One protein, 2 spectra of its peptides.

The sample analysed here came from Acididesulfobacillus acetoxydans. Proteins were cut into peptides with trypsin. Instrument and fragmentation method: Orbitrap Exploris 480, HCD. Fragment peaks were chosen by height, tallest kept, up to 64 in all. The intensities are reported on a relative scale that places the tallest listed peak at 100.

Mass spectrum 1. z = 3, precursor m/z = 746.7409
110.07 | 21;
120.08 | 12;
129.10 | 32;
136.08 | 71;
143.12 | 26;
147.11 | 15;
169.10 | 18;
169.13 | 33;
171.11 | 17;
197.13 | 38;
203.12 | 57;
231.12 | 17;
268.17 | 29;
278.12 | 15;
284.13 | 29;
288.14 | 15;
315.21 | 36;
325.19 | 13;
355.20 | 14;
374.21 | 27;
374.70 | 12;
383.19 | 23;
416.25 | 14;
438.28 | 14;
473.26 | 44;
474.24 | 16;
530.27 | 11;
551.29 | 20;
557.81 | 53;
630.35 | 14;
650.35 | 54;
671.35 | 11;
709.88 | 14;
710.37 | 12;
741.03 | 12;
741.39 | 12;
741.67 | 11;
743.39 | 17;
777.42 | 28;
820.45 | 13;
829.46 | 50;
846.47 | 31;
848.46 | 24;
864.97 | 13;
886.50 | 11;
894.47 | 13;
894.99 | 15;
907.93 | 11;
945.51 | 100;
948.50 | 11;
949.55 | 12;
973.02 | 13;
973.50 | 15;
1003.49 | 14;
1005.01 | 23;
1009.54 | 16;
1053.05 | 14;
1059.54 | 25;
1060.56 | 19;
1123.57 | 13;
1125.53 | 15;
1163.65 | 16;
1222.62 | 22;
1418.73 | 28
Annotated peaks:
120.08,imm. F
129.10,y1-H2O
136.08,imm. Y
143.12,a2
147.11,y1
171.11,b2
268.17,b3
284.13,internal PAD
315.21,y3
383.19,internal PADV
416.25,y4
438.28,b5
473.26,y9(2+)
474.24,internal PVYN
530.27,y10(2+)
551.29,internal PVAPAD
630.35,y6
709.88,y13(2+)
777.42,y7
820.45,b9
848.46,y8
945.51,y9
1059.54,y10
1222.62,y11
1418.73,y13
Match: GIPVAPADVPVYNPAFDVTPAK, probability 0.99

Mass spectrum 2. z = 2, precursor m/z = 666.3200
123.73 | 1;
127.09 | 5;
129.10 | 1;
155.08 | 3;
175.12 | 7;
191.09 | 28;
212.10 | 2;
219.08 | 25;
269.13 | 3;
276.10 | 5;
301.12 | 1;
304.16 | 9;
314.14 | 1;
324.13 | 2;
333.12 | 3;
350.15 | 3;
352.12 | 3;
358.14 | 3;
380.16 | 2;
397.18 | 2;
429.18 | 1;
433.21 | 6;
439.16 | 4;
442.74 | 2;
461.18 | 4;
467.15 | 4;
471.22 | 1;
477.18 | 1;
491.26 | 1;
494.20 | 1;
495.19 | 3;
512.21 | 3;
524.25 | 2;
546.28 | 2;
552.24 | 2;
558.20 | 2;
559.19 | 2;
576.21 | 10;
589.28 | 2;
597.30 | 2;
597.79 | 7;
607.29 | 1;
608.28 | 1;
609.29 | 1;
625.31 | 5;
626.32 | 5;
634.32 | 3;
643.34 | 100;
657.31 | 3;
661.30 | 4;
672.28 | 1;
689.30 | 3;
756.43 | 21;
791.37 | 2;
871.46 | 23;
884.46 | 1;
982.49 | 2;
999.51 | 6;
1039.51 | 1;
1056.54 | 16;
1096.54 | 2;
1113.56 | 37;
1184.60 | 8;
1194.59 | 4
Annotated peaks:
155.08,b2-CH4SO
175.12,y1
191.09,a2
212.10,b3-CH4SO
219.08,b2
269.13,b4-CH4SO
276.10,b3
301.12,internal GQD
304.16,y2
333.12,b4
358.14,internal GGQD
397.18,b5-CH4SO
433.21,y3
461.18,b5
491.26,y8-H2O(2+)
512.21,b6-CH4SO
558.20,b6-H2O
559.19,b6-NH3
576.21,b6
626.32,y5-NH3
634.32,p-CH4SO(2+)
643.34,y5
657.31,p-H2O(2+)
661.30,a7
689.30,b7
756.43,y6
871.46,y7
982.49,y8-NH3
999.51,y8
1039.51,y9-NH3
1056.54,y9
1096.54,y10-NH3
1113.56,y10
1184.60,y11
Match: M[+15.9949]AGGQDIPIEER, probability 0.99

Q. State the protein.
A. Methylthioribose-1-phosphate isomerase (mtnA, A0A8S0X6P2).

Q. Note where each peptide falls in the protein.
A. MAGGQDIPIEER (276-287), GIPVAPADVPVYNPAFDVTPAK (297-318).

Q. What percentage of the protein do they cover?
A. In residues: 34 of 346, or 10%.